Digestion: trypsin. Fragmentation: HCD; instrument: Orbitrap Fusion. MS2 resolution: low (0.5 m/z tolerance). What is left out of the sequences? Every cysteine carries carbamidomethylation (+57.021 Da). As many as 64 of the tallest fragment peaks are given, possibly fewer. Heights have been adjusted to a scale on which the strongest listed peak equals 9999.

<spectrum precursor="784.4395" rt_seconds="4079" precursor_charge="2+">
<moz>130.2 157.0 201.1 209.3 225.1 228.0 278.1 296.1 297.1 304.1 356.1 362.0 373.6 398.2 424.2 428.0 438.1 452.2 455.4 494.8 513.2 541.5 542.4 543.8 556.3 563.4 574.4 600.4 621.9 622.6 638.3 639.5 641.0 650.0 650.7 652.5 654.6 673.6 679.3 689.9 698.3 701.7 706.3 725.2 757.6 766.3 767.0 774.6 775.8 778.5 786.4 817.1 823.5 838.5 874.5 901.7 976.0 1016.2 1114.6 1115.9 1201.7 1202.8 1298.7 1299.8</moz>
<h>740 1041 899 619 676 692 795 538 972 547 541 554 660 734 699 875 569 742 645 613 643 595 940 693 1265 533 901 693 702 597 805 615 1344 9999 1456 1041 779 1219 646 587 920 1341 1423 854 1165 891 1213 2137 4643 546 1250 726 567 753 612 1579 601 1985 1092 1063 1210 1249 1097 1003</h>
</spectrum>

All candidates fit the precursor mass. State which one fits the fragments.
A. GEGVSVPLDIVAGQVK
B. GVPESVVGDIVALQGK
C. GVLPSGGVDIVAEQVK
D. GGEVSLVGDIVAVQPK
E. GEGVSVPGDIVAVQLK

The answer is C. Per candidate, the matched b and y ions number 0 for A, 3 for B, 10 for C, 4 for D and 0 for E.

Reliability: confident, 99%
Fragment ions: 574.4 y5+; 673.6 y6+; 786.4 y7+; 901.7 y8+; 1114.6 y11+; 1201.7 y12+; 1298.7 y13+; 650.0 y13++; 706.3 y14++; 157.0 b2+; 130.2 y1-NH3+; 556.3 y5-H2O+; 641.0 y13-H2O++; 775.8 parent-H2O++; 1299.8 y13+ M+1